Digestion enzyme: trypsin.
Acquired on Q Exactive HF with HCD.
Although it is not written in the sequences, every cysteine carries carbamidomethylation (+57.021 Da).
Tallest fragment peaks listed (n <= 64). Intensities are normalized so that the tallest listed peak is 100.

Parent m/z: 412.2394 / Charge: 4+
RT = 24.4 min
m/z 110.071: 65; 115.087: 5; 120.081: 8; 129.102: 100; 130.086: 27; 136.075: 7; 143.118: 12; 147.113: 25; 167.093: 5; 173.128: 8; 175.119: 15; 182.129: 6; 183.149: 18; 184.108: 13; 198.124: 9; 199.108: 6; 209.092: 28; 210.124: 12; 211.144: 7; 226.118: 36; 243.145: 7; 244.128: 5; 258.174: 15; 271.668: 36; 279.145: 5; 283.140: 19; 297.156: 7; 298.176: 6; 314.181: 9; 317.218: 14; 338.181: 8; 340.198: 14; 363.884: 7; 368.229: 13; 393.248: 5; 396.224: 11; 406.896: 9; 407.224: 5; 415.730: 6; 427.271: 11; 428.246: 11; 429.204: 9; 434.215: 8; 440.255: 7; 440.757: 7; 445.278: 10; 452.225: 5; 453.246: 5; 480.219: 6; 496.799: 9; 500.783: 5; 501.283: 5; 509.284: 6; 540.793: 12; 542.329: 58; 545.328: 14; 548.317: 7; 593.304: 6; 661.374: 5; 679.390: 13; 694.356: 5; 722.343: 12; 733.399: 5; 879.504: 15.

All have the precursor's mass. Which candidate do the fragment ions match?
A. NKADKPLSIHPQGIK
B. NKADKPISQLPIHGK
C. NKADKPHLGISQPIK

Option A.

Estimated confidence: 99%
Identified fragments:
immonium H	110.07
y1-H2O+	129.10
y1-NH3+	130.09
y1+	147.11
internal-PL-CO	183.15
internal-PL	211.14
b2-NH3+	226.12
b2+	243.15
internal-DK	244.13
y5++	271.67
internal-PQG	283.14
b3-NH3+	297.16
internal-PLS	298.18
b3+	314.18
y3+	317.22
internal-SIH	338.18
y6++	340.20
y10+++	363.88
internal-PQGI	396.22
y4-NH3+	428.25
b4+	429.20
y8++	440.26
y8++ iso1	440.76
y4+	445.28
y9++	496.80
y5+	542.33
y10++	545.33
internal-PLSIH	548.32
y6+	679.39
y8+	879.50